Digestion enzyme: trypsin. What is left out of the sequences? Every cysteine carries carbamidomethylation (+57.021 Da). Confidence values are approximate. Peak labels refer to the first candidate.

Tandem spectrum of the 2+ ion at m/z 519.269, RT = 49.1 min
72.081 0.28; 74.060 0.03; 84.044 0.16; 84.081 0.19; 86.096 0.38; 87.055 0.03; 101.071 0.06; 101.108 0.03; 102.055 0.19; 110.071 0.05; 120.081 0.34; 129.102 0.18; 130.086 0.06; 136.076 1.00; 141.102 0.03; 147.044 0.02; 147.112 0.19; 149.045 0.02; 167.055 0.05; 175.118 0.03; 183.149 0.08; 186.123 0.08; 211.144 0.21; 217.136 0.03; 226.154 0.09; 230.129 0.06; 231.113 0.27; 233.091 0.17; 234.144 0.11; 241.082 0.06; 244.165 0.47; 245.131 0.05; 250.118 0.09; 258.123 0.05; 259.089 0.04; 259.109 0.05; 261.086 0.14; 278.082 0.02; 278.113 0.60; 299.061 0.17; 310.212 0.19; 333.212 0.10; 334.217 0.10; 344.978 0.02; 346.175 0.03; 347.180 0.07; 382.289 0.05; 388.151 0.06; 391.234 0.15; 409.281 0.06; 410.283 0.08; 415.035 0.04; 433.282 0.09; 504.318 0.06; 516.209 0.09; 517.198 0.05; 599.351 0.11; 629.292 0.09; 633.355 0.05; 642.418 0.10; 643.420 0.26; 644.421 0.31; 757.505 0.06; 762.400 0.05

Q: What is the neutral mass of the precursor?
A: 1036.523 Da, the result of (m/z minus 1.00728) times 2.

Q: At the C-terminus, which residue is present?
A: K (lysine).

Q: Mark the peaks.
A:
y1 +K	147.112
y2 +P	244.165
y3 +F	391.234
y4 +I	504.318
y5 +E	633.355
y6 +E	762.400
y1-H2O	129.102
y1-NH3	130.086
y2-H2O	226.154
b2-H2O	258.123
b2-NH3	259.109
b3-NH3	388.151
b4-H2O	516.209
b4-NH3	517.198
b5-H2O	629.292
a1	101.071
immonium E-H2O	84.044
immonium K-NH3	84.081
immonium L/I	86.096
immonium K	101.108
immonium E	102.055
immonium F	120.081

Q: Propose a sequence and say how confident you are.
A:
1) QFEEIFPK (99%)

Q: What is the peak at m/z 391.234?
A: The m/z 391.234 peak is y3, meaning the last 3 residues (FPK), charge 1+.